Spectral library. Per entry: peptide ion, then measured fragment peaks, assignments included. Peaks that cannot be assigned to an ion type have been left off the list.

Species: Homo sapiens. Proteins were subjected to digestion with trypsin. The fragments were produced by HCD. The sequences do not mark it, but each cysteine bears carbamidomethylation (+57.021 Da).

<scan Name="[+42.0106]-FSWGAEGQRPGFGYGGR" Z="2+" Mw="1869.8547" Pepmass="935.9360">
<mass>112.087 120.081 136.076 158.093 159.092 162.092 175.119 249.124 259.108 272.135 277.119 289.163 444.189 452.227 483.748 502.209 509.248 520.220 547.778 573.246 576.290 591.255 704.840 713.339 789.367 793.367 797.878 798.381 810.391 841.396 926.931 949.467 1061.482 1134.546 1263.590 1334.627 1391.647 1419.646 1577.721 1664.752 1696.746</mass>
<RelativeIntensity>6 6 5 8 63 32 29 17 27 9 17 15 7 6 6 13 15 12 6 5 76 6 5 6 7 11 11 17 96 19 100 14 26 31 21 19 45 6 14 7 8</RelativeIntensity>
<ann>"imm R-NH3" "imm F" "imm Y" "y1-NH3+" "imm W" "a1+" "y1+" "a2+" "b2-H2O+" "y3-NH3+" "b2+" "y3+" "internal WGAE" "y4+" "y9++" "b4-H2O+" "y5+" "b4+" "y10++" "b5-H2O+" "y11++" "b5+" "y14++" "y7+" "y15-NH3++" "y8-NH3+" "y15++" "y15++ M+1" "y8+" "y16++" "parent-H2O++" "y9-NH3+" "b9+" "y11-NH3+" "y12-NH3+" "y13-NH3+" "y14-NH3+" "b13+" "y15-NH3+" "y16-NH3+" "b16+"</ann>
</scan>
Estimated confidence: secure, 99%